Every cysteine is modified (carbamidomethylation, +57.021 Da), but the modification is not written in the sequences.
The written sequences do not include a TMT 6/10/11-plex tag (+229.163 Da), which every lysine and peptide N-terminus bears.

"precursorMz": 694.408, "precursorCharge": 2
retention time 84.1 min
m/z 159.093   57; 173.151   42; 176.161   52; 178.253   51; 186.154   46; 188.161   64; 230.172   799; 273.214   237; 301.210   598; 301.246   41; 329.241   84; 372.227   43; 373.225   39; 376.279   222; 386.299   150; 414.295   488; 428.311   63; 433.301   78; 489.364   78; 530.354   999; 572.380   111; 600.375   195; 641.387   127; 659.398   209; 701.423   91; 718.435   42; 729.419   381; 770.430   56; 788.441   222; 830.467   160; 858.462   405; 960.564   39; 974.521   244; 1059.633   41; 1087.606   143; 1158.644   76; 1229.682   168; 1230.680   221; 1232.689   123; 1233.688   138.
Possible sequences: {"ALWEEPGK": "high"}
Mods: only the fixed ones | Chemical formula: C59[13C]8H104N12[15N]2O17 | Calculated monoisotopic mass: 1386.7913 Da | Share of listed intensity explained: 80% | Backbone bonds with an ion: 7 of 7 | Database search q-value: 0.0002 | Protein: Tryptophan--tRNA ligase (Dhaf_3426, B8FPL2) | Position in protein: 289-296 | Neutral mass: 1386.801 Da
Labelled peaks: y1 at 376.279, y2 at 433.301, y3 at 530.354, y4 at 659.398, y5 at 788.441, y6 at 974.521, y7 at 1087.606, b1 at 301.210, b2 at 414.295, b3 at 600.375, b4 at 729.419, b5 at 858.462, y4-H2O at 641.387, y5-H2O at 770.430, a1 at 273.214, a2 at 386.299, a3 at 572.380, a4 at 701.423, a5 at 830.467, imm(W) at 159.093, intact tag at 230.172

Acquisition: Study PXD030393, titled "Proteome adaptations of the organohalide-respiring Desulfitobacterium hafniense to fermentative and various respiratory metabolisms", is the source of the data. In terms of species, the sample is from Desulfitobacterium hafniense DCB-2. Experimental condition: strain: DCB-2; material: cells; extract: OFF-Gel peptide fraction; fraction: 02. The digestion used trypsin. MS/MS on Orbitrap Fusion Lumos, fragmentation by HCD.